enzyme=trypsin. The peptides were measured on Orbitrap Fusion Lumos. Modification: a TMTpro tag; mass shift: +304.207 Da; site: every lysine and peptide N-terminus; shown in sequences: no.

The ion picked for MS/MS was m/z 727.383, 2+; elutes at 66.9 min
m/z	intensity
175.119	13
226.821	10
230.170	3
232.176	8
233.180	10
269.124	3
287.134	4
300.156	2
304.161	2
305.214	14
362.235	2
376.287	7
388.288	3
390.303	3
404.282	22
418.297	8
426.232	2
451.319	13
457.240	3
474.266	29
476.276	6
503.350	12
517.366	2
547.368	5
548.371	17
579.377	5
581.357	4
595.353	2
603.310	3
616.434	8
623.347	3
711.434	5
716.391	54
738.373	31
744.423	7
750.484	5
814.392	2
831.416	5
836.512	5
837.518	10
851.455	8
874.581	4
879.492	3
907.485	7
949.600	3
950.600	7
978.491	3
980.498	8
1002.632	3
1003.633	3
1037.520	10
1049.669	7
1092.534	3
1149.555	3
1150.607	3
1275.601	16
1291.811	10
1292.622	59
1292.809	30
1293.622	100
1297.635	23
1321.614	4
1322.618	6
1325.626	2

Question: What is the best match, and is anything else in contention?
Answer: GNFDLEGLER (near certain)

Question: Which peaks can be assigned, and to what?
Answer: y1 175.119 | y2-NH3 287.134 | internal LEG 300.156 | y2 304.161 | whole tag 305.214 | b1 362.235 | y4-NH3 457.240 | y4 474.266 | b2 476.276 | a3 595.353 | y5 603.310 | b3 623.347 | y6 716.391 | b4 738.373 | y7-NH3 814.392 | y7 831.416 | b5 851.455 | y8 978.491 | b6 980.498 | b7 1037.520 | y9 1092.534 | b8 1150.607

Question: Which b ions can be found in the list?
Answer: b1, b2, b3, b4, b5, b6, b7 and b8.

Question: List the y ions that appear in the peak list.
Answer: y1, y2, y4, y5, y6, y7, y8 and y9.

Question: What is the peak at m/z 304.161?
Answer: m/z 304.161 is labelled y2, which refers to the last 2 residues (ER), charge 1+.